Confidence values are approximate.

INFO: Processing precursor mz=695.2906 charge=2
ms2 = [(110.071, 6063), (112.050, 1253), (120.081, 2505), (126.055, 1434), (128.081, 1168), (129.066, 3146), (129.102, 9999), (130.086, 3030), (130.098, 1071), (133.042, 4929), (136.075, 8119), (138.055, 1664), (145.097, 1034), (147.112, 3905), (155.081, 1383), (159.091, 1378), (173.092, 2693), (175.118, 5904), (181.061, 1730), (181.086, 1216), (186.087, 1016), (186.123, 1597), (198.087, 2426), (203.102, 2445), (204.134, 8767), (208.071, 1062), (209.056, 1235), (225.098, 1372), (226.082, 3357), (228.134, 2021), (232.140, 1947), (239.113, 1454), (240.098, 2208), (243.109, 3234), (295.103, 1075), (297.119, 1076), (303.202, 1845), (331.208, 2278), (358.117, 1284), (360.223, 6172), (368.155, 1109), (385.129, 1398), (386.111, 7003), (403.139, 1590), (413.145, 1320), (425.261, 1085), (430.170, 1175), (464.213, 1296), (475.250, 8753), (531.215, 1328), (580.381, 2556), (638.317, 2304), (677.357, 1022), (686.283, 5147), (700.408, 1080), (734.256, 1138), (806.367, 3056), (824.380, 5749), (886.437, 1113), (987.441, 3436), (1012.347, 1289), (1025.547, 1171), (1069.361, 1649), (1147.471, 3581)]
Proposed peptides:
* QNC[+57.0215]YEGYN[+0.9840]GVGK (very high, 99%)
Chemical formula: C58H84N16O22S; Calculated monoisotopic mass: 1388.5667 Da; Mass error: -0.0 ppm; Bond coverage: 9 of 11; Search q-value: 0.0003; From protein: BnaA09g27490D protein (BnaCnng29700D, A0A078IWH8); Organism: Brassica napus; Residues the ladder does not order: Q1-N2, E5-G6
Peak labels: y1-H2O (129.10) | y1-NH3 (130.09) | immonium C(cam) (133.04) | immonium Y (136.08) | y1 (147.11) | y2-H2O (186.12) | y2 (204.13) | b2-H2O (225.10) | b2-NH3 (226.08) | b2 (243.11) | y3 (303.20) | y4 (360.22) | b3-H2O (385.13) | b3-NH3 (386.11) | b3 (403.14) | y5 (475.25) | y6 (638.32) | precursor-H2O²⁺ (686.28) | b6-H2O (734.26) | y8-H2O (806.37) | y8 (824.38) | y9 (987.44) | b8-H2O (1012.35) | b9-H2O (1069.36) | y10 (1147.47)

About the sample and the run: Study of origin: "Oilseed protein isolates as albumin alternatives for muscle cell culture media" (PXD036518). The study tests bulk oilseed protein isolates from rapeseed, cottonseed and soybean as cheap replacements for recombinant albumin in serum-free media for bovine muscle stem cells. The isolates were characterized by shotgun proteomics to relate their protein composition to their function in culture. Sample conditions: organism: Brassica napus; material: rapeseed protein isolate; extract: alkaline extraction, acid precipitation, soluble at pH 7.2, ultrafiltration 3 kDa. Proteins were digested with trypsin. Instrument: Orbitrap Exploris 480; fragmentation: HCD.